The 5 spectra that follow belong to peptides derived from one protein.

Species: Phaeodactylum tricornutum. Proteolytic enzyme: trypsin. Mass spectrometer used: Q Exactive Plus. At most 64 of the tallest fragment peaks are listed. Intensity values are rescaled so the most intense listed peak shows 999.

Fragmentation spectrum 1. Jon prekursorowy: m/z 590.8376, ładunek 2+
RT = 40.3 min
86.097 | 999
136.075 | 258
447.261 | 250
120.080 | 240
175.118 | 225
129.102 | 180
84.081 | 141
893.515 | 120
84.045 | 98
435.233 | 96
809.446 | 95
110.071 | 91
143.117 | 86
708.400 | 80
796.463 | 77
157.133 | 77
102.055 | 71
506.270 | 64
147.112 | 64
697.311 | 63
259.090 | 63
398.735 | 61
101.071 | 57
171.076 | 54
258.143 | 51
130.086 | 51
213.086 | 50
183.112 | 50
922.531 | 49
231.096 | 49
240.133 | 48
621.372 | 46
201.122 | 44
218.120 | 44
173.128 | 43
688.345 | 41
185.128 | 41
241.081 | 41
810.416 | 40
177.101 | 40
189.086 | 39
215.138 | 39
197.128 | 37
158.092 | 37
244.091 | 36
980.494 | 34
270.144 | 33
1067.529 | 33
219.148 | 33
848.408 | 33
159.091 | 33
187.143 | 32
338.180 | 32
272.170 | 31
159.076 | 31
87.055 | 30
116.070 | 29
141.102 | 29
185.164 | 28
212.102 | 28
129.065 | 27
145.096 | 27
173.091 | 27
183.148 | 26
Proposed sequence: STVPPNILSPR
Estimated probability: 99%
What each peak is: y1 (175.118), y2 (272.170), y7 (796.463), y7^2+ (398.735), y8 (893.515), y8^2+ (447.261), b2 (189.086), y1-NH3 (158.092), b2-H2O (171.076), b3-H2O (270.144), Imm-L/I (86.097), Imm-N (87.055)

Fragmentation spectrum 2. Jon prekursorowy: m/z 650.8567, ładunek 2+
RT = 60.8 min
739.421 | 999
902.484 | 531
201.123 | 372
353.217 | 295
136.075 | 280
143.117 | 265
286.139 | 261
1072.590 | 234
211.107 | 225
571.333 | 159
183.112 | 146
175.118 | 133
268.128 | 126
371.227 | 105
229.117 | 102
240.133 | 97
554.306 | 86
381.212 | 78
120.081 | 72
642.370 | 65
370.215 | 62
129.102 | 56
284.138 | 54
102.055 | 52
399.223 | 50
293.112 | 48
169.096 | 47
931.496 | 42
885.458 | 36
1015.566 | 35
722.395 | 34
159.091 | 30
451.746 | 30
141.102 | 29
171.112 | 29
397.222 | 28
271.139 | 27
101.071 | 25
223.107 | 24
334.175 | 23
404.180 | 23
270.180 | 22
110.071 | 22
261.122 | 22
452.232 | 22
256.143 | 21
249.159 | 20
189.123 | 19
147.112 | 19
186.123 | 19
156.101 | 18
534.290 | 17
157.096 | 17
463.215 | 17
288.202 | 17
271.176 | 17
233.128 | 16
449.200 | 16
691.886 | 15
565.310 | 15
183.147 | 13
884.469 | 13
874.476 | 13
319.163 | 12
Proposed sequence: EVGIYPAPWIR
Estimated probability: 99%
What each peak is: y1 (175.118), y2 (288.202), y4 (571.333), y5 (642.370), y6 (739.421), y6^2+ (370.215), y7 (902.484), y7^2+ (451.746), y8 (1015.566), y9 (1072.590), b2 (229.117), b3 (286.139), b4 (399.223), y2-NH3 (271.176), y4-NH3 (554.306), y6-NH3 (722.395), y7-NH3 (885.458), b2-H2O (211.107), b3-H2O (268.128), b4-H2O (381.212), a1 (102.055), a2 (201.123), a4 (371.227), internal VG-CO (129.102), internal PA-CO (141.102), internal GI-CO (143.117), internal VG (157.096), internal PA (169.096), internal GI (171.112), internal YP-CO (233.128), internal PW-CO (256.143), internal YP (261.122), internal VGI (270.180), internal PW (284.138), internal GIY (334.175), internal PWI (397.222), internal PAPWI (565.310), Imm-Y (136.075), Imm-W (159.091)

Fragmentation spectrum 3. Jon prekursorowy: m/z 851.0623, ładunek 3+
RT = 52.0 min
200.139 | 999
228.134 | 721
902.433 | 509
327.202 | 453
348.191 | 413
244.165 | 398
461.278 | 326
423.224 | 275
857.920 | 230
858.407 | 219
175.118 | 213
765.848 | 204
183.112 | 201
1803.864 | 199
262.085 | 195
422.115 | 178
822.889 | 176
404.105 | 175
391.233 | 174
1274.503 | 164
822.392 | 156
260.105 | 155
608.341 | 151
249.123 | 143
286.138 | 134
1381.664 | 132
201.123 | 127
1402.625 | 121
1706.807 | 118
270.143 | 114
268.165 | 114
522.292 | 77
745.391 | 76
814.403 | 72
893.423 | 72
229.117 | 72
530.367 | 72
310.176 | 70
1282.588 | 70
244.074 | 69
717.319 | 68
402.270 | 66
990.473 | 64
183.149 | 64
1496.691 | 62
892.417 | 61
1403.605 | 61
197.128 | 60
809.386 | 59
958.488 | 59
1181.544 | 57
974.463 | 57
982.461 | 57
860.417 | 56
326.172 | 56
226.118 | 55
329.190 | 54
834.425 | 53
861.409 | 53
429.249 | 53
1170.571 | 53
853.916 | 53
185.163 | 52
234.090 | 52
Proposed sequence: NLVC[Carbamidomethyl]TC[Carbamidomethyl]PPLDVYEDDDDKKLAA
Estimated probability: 99%
What each peak is: y4 (402.270), y5 (530.367), y9 (990.473), y11 (1282.588), y12 (1381.664), y13 (1496.691), y15 (1706.807), y15^2+ (853.916), y16 (1803.864), y16^2+ (902.433), y17^2+ (982.461), b2 (228.134), b3 (327.202), y8-NH3 (858.407), y16-H2O^2+ (893.423), b3-NH3 (310.176), a2 (200.139), internal PLD (326.172), internal C[Carbamidomethyl]TC[Carbamidomethyl]-H2O (404.105), internal C[Carbamidomethyl]TC[Carbamidomethyl] (422.115), internal PPLD (423.224), internal PPLDV (522.292)

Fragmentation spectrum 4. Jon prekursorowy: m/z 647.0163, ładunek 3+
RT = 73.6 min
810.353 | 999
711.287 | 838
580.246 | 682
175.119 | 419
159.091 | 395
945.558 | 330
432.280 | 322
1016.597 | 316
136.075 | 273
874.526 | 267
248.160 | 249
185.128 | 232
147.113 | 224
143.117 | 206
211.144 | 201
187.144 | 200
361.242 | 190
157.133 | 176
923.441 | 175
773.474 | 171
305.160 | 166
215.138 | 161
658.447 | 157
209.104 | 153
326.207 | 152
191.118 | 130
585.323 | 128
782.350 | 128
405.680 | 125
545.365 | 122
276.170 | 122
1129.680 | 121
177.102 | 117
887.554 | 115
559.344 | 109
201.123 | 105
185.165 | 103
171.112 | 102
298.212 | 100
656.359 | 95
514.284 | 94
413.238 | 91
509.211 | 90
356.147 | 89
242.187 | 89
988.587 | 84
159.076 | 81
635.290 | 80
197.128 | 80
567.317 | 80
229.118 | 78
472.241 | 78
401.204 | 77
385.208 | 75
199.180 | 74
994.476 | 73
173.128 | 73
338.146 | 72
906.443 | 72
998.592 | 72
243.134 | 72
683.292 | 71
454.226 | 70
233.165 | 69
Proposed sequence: AHEGNAMVIAATDLLALTK
Estimated probability: 99%
What each peak is: y1 (147.113), y2 (248.160), y3 (361.242), y4 (432.280), y5 (545.365), y6 (658.447), y7 (773.474), y8 (874.526), y9 (945.558), y10 (1016.597), y11 (1129.680), b2 (209.104), b3 (338.146), b5 (509.211), b6 (580.246), b7 (711.287), b7^2+ (356.147), b8 (810.353), b8^2+ (405.680), b9 (923.441), b10 (994.476), y10-H2O (998.592), a7 (683.292), internal IA-CO (157.133), internal IA (185.128), internal LT-CO (187.144), internal LT-H2O (197.128), internal DL-CO (201.123), internal LT (215.138), internal DL (229.118), internal LLA (298.212), internal ATDL (401.204), internal DLLA (413.238)

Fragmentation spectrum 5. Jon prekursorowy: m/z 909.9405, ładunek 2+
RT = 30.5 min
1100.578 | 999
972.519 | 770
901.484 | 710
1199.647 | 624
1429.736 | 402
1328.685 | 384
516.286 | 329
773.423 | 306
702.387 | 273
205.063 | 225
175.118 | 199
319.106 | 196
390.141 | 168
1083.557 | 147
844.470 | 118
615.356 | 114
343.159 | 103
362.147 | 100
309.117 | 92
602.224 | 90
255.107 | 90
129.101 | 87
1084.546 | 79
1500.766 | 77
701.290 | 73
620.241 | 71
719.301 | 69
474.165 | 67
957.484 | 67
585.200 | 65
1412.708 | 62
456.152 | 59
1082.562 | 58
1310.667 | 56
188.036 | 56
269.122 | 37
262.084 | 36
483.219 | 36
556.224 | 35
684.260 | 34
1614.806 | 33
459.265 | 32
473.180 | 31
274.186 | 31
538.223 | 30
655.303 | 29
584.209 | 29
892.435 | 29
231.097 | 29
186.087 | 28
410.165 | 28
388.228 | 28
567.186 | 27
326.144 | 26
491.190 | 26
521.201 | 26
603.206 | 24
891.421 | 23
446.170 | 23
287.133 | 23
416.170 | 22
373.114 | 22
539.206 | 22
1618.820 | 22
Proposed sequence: GM[Oxidation]NATEVQAGAASVGANVR
Estimated probability: 99%
What each peak is: y1 (175.118), y2 (274.186), y3 (388.228), y4 (459.265), y5 (516.286), y6 (615.356), y7 (702.387), y8 (773.423), y9 (844.470), y10 (901.484), y11 (972.519), y12 (1100.578), y13 (1199.647), y14 (1328.685), y15 (1429.736), y16 (1500.766), y17 (1614.806), b2 (205.063), b3 (319.106), b4 (390.141), b5 (491.190), b7 (719.301), y12-H2O (1082.562), y12-NH3 (1083.557), y14-H2O (1310.667), y15-NH3 (1412.708), b3-CH4SO (255.107), b4-CH4SO (326.144), b4-NH3 (373.114), b5-H2O (473.180), b5-NH3 (474.165), b6-H2O (602.224), b6-NH3 (603.206), b7-CH4SO (655.303), b7-H2O (701.290), a4 (362.147), internal NA (186.087), internal TE (231.097), internal M[Oxidation]N (262.084), internal NAT-H2O (269.122), internal NAT (287.133)

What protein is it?
Glycine cleavage system P protein (GDCP, B7G5Z8).

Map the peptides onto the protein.
STVPPNILSPR (67-77), AHEGNAMVIAATDLLALTK (265-283), GMNATEVQAGAASVGANVR (428-446), EVGIYPAPWIR (955-965), NLVCTCPPLDVYEDDDDKKLAA (984-1005).

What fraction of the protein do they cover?
82 of its 1005 residues (8%).